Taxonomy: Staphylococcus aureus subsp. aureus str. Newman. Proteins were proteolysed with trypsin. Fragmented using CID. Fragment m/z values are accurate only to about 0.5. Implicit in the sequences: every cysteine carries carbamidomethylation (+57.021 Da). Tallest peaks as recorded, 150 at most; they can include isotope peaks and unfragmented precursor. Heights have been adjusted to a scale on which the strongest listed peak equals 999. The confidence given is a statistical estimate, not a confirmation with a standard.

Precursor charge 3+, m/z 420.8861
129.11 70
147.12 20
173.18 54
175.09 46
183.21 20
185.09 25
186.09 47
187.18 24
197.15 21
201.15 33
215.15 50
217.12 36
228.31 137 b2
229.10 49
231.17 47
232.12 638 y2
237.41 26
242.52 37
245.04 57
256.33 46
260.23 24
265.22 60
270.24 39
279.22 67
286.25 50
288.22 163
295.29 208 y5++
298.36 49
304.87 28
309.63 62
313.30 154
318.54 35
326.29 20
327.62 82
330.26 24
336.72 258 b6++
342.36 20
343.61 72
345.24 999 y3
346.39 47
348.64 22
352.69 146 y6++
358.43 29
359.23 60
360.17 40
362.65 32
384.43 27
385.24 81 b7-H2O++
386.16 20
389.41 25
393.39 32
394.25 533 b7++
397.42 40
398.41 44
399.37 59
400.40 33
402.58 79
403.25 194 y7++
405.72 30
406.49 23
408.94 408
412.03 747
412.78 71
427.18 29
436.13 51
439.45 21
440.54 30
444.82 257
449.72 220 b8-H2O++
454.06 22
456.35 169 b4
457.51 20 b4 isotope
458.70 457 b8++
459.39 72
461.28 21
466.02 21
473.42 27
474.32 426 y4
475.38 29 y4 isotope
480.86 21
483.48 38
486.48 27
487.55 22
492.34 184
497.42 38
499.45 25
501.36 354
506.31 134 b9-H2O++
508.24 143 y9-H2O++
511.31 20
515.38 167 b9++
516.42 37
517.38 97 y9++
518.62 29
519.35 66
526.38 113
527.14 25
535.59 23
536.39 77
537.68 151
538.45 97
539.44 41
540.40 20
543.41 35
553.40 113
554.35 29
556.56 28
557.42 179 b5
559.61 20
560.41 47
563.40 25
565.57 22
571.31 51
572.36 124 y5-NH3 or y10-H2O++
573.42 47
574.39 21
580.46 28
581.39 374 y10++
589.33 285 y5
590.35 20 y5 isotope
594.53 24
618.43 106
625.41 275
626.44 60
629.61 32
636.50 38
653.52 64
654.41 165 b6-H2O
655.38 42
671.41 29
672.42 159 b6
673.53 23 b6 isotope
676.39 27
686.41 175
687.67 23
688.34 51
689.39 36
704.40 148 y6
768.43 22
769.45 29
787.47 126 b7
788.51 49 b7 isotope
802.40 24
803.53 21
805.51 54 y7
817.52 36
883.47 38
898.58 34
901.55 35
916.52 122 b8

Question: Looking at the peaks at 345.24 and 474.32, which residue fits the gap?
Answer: Subtraction gives 129.08, which matches the residue mass of glutamate (E) (129.04).

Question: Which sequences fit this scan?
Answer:
  VKDLTDDELGR, firm, 99%

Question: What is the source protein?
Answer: Small ribosomal subunit protein uS13 (rpsM, A6QJ68), residues 45 to 55.

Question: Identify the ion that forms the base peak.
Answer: The ion y3 gives the peak at m/z 345.24; it corresponds to the last 3 residues (LGR), charge 1+.

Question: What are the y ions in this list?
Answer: y2, y3, y4, y5, y6, y7, y9 and y10.